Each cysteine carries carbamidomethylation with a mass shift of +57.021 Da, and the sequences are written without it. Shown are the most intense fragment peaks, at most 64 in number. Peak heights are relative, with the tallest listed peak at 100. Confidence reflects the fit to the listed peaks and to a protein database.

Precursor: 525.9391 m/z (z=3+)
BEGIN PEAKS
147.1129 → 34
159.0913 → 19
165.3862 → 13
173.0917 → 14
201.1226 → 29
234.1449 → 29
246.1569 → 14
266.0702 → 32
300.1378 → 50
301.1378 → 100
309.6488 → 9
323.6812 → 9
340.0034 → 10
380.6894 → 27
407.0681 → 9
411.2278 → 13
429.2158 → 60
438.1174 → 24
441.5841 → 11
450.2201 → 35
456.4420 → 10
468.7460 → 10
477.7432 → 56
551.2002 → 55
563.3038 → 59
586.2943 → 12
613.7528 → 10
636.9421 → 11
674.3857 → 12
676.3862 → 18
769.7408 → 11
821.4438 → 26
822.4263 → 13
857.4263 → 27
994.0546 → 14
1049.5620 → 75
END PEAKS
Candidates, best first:
* HYLTAANELITDSK	fairly high
PTMs: none
Chemical formula: C69H110N18O24
Backbone bonds with an ion: 6 of 13
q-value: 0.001
Protein: Nuclear anchorage protein 1 (anc-1, Q9N4M4)
Protein positions: 1104-1117
Species: Caenorhabditis elegans
Observed mass: 1574.795 Da
Peak annotations:
y5+ 563.3038
y4+ 450.2201
y1+ 147.1129
y2+ 234.1449
y6+ 676.3862
b5+ 586.2943

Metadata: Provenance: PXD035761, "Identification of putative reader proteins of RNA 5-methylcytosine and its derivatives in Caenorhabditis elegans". Sample source (organism): Caenorhabditis elegans. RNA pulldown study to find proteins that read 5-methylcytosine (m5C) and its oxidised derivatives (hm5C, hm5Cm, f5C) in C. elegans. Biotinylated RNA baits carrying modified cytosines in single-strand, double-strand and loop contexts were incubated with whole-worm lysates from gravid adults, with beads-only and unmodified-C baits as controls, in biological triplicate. Sample details: material: whole worm lysate, RNA bait pulldown; time: gravid adult; medium: NGM plates with E. coli HB101. Protease for the digest: trypsin. Recorded on Q Exactive. Processing: isotope clusters collapsed and converted to charge 1; other peaks left as measured.